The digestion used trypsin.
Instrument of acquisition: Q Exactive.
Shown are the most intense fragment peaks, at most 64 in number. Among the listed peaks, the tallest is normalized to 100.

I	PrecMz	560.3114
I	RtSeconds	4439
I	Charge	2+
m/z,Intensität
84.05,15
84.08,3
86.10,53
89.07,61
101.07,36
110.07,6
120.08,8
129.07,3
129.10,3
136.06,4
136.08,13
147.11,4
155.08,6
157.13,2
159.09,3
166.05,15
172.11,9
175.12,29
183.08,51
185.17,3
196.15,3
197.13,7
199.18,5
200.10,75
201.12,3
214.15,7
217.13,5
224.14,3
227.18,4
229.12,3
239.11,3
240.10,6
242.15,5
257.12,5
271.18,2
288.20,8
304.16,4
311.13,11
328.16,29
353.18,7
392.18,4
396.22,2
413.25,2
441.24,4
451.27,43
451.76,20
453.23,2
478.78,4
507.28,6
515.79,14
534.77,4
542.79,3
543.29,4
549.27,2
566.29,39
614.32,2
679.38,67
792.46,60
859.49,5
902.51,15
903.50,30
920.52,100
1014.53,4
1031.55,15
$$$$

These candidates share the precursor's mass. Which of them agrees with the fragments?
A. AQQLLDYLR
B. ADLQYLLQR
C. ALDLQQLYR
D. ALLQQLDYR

A

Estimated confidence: 99%
Fragment matches: 920.52: y7, 200.10: b2, 679.38: y5, 792.46: y6, 86.10: immonium L/I, 183.08: b2-17, 451.27: y3, 566.29: y4, 101.07: immonium Q, 903.50: y7-17, 328.16: b3, 175.12: y1, 451.76: y7-18(2+), 902.51: y7-18, 1031.55: y8-17, 84.05: immonium Q-17, 515.79: y8-18(2+), 136.08: immonium Y, 311.13: b3-17, 172.11: a2, 288.20: y2, 214.15: int QL-28, 242.15: int QL, 257.12: int QQ, 199.18: int LL-28, 441.24: b4, 227.18: int LL, 392.18: int LDY, 201.12: int LD-28, 229.12: int LD, 271.18: y2-17, 413.25: a4, 549.27: y4-17